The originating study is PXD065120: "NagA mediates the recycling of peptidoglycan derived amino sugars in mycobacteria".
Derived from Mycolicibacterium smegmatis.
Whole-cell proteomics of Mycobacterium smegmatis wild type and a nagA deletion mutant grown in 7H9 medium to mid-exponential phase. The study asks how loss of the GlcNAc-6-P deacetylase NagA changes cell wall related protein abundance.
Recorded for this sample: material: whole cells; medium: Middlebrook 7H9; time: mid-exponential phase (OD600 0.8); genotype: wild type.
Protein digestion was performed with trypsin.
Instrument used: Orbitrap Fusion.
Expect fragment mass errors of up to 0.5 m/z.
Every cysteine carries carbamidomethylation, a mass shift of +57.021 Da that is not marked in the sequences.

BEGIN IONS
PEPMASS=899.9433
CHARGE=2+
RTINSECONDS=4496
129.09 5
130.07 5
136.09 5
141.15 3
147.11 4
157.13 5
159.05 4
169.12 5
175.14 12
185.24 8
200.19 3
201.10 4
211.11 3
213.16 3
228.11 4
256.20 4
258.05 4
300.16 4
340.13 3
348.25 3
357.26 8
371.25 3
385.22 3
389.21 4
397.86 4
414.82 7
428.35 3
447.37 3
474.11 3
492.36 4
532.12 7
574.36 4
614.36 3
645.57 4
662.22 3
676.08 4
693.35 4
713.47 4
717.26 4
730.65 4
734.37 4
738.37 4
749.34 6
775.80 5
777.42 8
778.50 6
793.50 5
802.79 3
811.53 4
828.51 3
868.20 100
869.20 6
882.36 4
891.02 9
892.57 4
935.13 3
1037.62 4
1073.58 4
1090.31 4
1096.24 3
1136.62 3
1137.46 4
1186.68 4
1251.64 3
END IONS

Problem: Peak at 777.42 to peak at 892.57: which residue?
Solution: Gap of 115.15 observed, consistent with residue mass 115.03 for aspartate (D).

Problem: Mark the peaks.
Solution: y1 at 175.14, y4 at 492.36, y6 at 777.42, y7 at 892.57, b2 at 185.24, b4 at 385.22, y9-H2O at 1136.62, y9-NH3 at 1137.46, a3 at 228.11, a4 at 357.26, precursor-H2O(2+) at 891.02, y6 13C at 778.50

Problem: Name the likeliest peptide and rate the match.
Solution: ALAEFLFDDERAM[Oxidation]VR (prob. 0.99)

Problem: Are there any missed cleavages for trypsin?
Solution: 1, after R11.